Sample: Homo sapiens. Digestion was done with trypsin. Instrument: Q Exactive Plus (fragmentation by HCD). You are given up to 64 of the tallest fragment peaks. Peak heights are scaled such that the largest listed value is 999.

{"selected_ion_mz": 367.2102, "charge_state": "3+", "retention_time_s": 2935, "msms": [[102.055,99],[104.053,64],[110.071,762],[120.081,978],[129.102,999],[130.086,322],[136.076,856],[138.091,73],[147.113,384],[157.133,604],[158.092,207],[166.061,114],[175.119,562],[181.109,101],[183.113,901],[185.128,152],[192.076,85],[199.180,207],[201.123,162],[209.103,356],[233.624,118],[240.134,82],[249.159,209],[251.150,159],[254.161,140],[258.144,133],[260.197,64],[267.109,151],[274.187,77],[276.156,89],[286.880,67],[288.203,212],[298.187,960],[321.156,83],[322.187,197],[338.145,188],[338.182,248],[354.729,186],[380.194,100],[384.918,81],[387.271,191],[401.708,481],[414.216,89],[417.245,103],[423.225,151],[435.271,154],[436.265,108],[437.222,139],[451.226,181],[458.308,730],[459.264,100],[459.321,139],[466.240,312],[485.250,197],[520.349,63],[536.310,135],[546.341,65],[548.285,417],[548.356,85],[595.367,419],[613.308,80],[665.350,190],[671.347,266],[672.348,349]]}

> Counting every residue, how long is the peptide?
Length: 9 residues.

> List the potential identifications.
LLAHEIFEK (near certain, 99%)

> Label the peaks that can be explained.
E immonium	102.055
H immonium	110.071
F immonium	120.081
y1-H2O	129.102
y1-NH3	130.086
y1	147.113
a2	199.180
y2-H2O	258.144
y2	276.156
internal LAH	322.187
internal AHE	338.145
internal HEI	380.194
y6²⁺	401.708
y3	423.225
b4	435.271
y7²⁺	437.222
internal LAHE	451.226
y8-NH3²⁺	485.250
y4	536.310
y5	665.350

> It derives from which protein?
ATP-dependent RNA helicase SUPV3L1, mitochondrial (SUPV3L1, Q8IYB8), residues 235 to 243.

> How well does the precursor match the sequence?
We calculate m/z 367.2097, so the error is +1.3 ppm.

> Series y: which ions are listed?
y1, y2, y3, y4, y5, y6 and y7.

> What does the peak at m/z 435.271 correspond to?
The signal at m/z 435.271 corresponds to b4, namely the first 4 residues (LLAH), charge 1+.